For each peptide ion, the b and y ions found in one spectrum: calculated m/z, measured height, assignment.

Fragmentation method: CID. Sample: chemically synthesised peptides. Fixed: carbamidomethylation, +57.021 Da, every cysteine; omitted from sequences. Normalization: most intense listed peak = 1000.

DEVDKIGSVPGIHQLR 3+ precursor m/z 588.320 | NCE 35
1. 175.119/7 <y1>
2. 245.077/79 <b2>
3. 277.164/51 <y4++>
4. 288.203/18 <y2>
5. 294.137/3 <b5++>
6. 333.706/26 <y5++>
7. 344.145/26 <b3>
8. 362.217/21 <y6++>
9. 379.190/3 <b7++>
10. 410.743/1000 <y7++>
11. 416.262/78 <y3>
12. 459.172/38 <b4>
13. 460.277/34 <y8++>
14. 472.240/10 <b9++>
15. 503.793/17 <y9++>
16. 520.767/12 <b10++>
17. 532.304/136 <y10++>
18. 549.277/21 <b11++>
19. 553.320/253 <y4>
20. 588.846/1 <y11++>
21. 605.819/3 <b12++>
22. 652.893/108 <y12++>
23. 666.405/36 <y5>
24. 674.349/49 <b13++>
25. 700.351/63 <b6>
26. 710.407/204 <y13++>
27. 723.426/81 <y6>
28. 738.378/29 <b14++>
29. 757.373/16 <b7>
30. 759.941/185 <y14++>
31. 794.920/8 <b15++>
32. 820.479/374 <y7>
33. 824.462/6 <y15++>
34. 844.405/52 <b8>
35. 919.547/4 <y8>
36. 943.473/147 <b9>
37. 1006.579/6 <y9>
38. 1040.526/1 <b10>
39. 1063.601/7 <y10>
40. 1097.547/20 <b11>
41. 1176.685/3 <y11>
42. 1210.631/9 <b12>
43. 1347.690/1 <b13>

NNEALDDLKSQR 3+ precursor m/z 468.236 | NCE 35
1. 152.092/2 <y2++>
2. 175.119/5 <y1>
3. 229.093/177 <b2>
4. 259.656/11 <y4++>
5. 303.178/4 <y2>
6. 316.198/312 <y5++>
7. 358.136/124 <b3>
8. 373.711/80 <y6++>
9. 390.210/62 <y3>
10. 429.173/38 <b4>
11. 431.225/303 <y7++>
12. 487.767/556 <y8++>
13. 507.249/4 <b9++>
14. 518.305/11 <y4>
15. 523.285/1000 <y9++>
16. 542.257/16 <b5>
17. 550.765/2 <b10++>
18. 587.807/676 <y10++>
19. 631.389/51 <y5>
20. 644.828/143 <y11++>
21. 657.284/17 <b6>
22. 746.416/2 <y6>
23. 772.311/46 <b7>
24. 861.442/2 <y7>
25. 885.395/1 <b8>

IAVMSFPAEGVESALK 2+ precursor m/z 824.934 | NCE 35
1. 260.197/7 <y2>
2. 284.197/27 <b3>
3. 331.234/8 <y3>
4. 415.237/20 <b4>
5. 418.266/16 <y4>
6. 502.269/36 <b5>
7. 547.309/37 <y5>
8. 574.303/10 <y11++>
9. 617.819/6 <y12++>
10. 646.377/10 <y6>
11. 649.338/209 <b6>
12. 683.340/48 <y13++>
13. 703.398/86 <y7>
14. 732.874/116 <y14++>
15. 746.391/9 <b7>
16. 768.392/12 <y15++>
17. 817.428/4 <b8>
18. 832.441/21 <y8>
19. 903.478/30 <y9>
20. 946.470/25 <b9>
21. 1000.531/1000 <y10>
22. 1003.492/5 <b10>
23. 1102.560/7 <b11>
24. 1147.599/186 <y11>
25. 1231.603/10 <b12>
26. 1234.631/194 <y12>
27. 1318.635/1 <b13>
28. 1365.672/80 <y13>
29. 1389.672/10 <b14>
30. 1464.740/8 <y14>
31. 1502.756/9 <b15>
32. 1535.777/2 <y15>

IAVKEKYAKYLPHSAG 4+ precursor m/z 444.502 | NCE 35
1. 147.076/4 <y2>
2. 185.128/55 <b2>
3. 186.087/6 <y4++>
4. 206.650/2 <b4++>
5. 223.815/1 <b6+++>
6. 234.108/10 <y3>
7. 271.171/2 <b5++>
8. 278.169/2 <b7+++>
9. 284.197/4 <b3>
10. 291.156/3 <y6++>
11. 291.492/3 <y8+++>
12. 315.171/3 <y9+++>
13. 335.218/25 <b6++>
14. 344.546/21 <b9+++>
15. 369.526/17 <y10+++>
16. 371.167/10 <y4>
17. 372.687/19 <y7++>
18. 398.901/29 <b10+++>
19. 412.224/17 <y11+++>
20. 412.292/17 <b4>
21. 416.750/40 <b7++>
22. 436.596/87 <b11+++>
23. 436.735/87 <y8++>
24. 452.269/7 <b8++>
25. 455.238/3 <y12+++>
26. 468.220/103 <y5>
27. 468.947/34 <b12+++>
28. 472.253/14 <y9++>
29. 497.937/64 <y13+++>
30. 514.633/129 <b13+++>
31. 516.316/77 <b9++>
32. 530.959/1000 <y14+++>
33. 541.334/21 <b5>
34. 543.643/89 <b14+++>
35. 553.785/18 <y10++>
36. 567.323/133 <b15+++>
37. 597.848/74 <b10++>
38. 617.833/19 <y11++>
39. 654.390/6 <b11++>
40. 669.429/14 <b6>
41. 682.354/38 <y12++>
42. 702.916/5 <b12++>
43. 744.367/14 <y7>
44. 746.401/37 <y13++>
45. 771.446/1 <b13++>
46. 831.454/1 <y15++>
47. 903.530/2 <b8>
48. 1106.563/1 <y10>
49. 1194.688/1 <b10>

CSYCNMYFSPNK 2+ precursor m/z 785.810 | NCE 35
1. 248.070/118 <b2>
2. 261.156/121 <y2>
3. 358.208/556 <y3>
4. 378.190/12 <y6++>
5. 411.133/259 <b3>
6. 443.710/12 <y7++>
7. 445.241/997 <y4>
8. 571.164/229 <b4>
9. 580.747/159 <y9++>
10. 592.309/779 <y5>
11. 662.278/279 <y10++>
12. 685.207/129 <b5>
13. 755.372/1000 <y6>
14. 816.247/175 <b6>
15. 886.413/283 <y7>
16. 979.311/272 <b7>
17. 1000.456/642 <y8>
18. 1126.379/425 <b8>
19. 1160.486/685 <y9>
20. 1213.411/412 <b9>
21. 1310.464/30 <b10>
22. 1323.550/521 <y10>
23. 1410.582/18 <y11>
24. 1424.507/79 <b11>

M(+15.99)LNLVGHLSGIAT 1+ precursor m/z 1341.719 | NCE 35
1. 375.170/16 <b3>
2. 488.254/66 <b4>
3. 561.324/89 <y6>
4. 587.322/70 <b5>
5. 644.344/48 <b6>
6. 698.383/360 <y7>
7. 755.405/1000 <y8>
8. 781.403/505 <b7>
9. 854.473/211 <y9>
10. 894.487/772 <b8>
11. 967.557/170 <y10>
12. 981.519/539 <b9>
13. 1038.540/267 <b10>
14. 1081.600/201 <y11>
15. 1151.624/985 <b11>
16. 1194.684/112 <y12>
17. 1222.661/587 <b12>

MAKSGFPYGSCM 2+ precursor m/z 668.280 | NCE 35
1. 203.085/18 <b2>
2. 310.089/98 <y2>
3. 331.180/30 <b3>
4. 360.181/6 <b7++>
5. 397.121/31 <y3>
6. 418.212/30 <b4>
7. 454.142/56 <y4>
8. 470.223/13 <b9++>
9. 475.233/47 <b5>
10. 513.739/35 <b10++>
11. 567.241/86 <y10++>
12. 593.755/105 <b11++>
13. 602.760/85 <y11++>
14. 617.206/74 <y5>
15. 622.302/834 <b6>
16. 714.259/1000 <y6>
17. 719.354/47 <b7>
18. 861.327/94 <y7>
19. 882.418/163 <b8>
20. 918.348/38 <y8>
21. 939.439/63 <b9>
22. 1005.380/159 <y9>
23. 1026.471/133 <b10>
24. 1133.475/129 <y10>
25. 1186.502/17 <b11>
26. 1204.513/34 <y11>

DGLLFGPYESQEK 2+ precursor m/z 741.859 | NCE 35
1. 276.155/6 <y2>
2. 286.140/166 <b3>
3. 399.224/153 <b4>
4. 404.214/9 <y3>
5. 440.706/6 <y7++>
6. 469.217/8 <y8++>
7. 491.246/76 <y4>
8. 542.751/25 <y9++>
9. 546.292/262 <b5>
10. 599.293/263 <y10++>
11. 603.314/113 <b6>
12. 620.289/21 <y5>
13. 655.835/27 <y11++>
14. 684.346/10 <y12++>
15. 700.366/2 <b7>
16. 783.352/4 <y6>
17. 863.430/13 <b8>
18. 880.405/242 <y7>
19. 937.426/1000 <y8>
20. 992.472/53 <b9>
21. 1079.504/8 <b10>
22. 1084.495/644 <y9>
23. 1197.579/99 <y10>
24. 1207.563/13 <b11>
25. 1310.663/1 <y11>
26. 1336.606/17 <b12>

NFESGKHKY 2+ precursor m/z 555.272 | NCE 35
1. 182.081/53 <y1>
2. 262.119/111 <b2>
3. 288.169/1 <y4++>
4. 310.176/107 <y2>
5. 316.679/4 <y5++>
6. 332.158/8 <b6++>
7. 360.195/6 <y6++>
8. 391.161/117 <b3>
9. 400.688/32 <b7++>
10. 424.717/29 <y7++>
11. 447.235/217 <y3>
12. 464.735/1000 <b8++>
13. 478.193/82 <b4>
14. 498.251/110 <y8++>
15. 535.215/14 <b5>
16. 575.330/11 <y4>
17. 632.352/50 <y5>
18. 663.310/95 <b6>
19. 719.383/173 <y6>
20. 800.369/24 <b7>
21. 848.426/183 <y7>
22. 928.464/59 <b8>
23. 995.495/4 <y8>